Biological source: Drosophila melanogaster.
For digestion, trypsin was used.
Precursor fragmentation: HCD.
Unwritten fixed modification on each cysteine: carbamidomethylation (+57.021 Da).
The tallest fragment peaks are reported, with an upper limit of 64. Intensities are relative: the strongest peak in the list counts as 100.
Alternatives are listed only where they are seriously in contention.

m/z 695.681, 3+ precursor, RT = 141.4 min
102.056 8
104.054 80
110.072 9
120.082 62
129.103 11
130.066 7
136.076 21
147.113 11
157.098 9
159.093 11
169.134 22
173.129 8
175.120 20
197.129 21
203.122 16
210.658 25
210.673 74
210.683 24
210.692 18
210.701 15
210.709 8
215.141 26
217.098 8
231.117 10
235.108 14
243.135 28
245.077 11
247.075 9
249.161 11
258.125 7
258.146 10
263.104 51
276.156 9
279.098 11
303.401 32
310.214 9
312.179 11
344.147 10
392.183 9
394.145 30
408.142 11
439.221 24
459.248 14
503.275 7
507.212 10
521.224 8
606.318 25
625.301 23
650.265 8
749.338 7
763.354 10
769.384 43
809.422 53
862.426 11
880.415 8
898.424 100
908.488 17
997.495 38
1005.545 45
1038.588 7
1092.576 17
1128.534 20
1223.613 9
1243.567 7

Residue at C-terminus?
Lysine (K)

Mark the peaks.
102.056: imm E, 104.054: imm M, 129.103: y1-H2O, 136.076: imm Y, 147.113: y1, 159.093: imm W, 215.141: a2, 243.135: b2, 258.146: y2-H2O, 276.156: y2, 310.214: internal PVI, 344.147: internal DEV, 392.183: internal LYD, 408.142: internal YDE, 439.221: y3, 503.275: y8++, 507.212: internal YDEV, 521.224: internal ELYD, 625.301: y4, 763.354: b6, 809.422: y6, 862.426: b7, 908.488: y7, 1005.545: y8, 1092.576: y9, 1223.613: y10

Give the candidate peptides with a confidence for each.
1. LELYDEVMSPVIAWYEK [99%]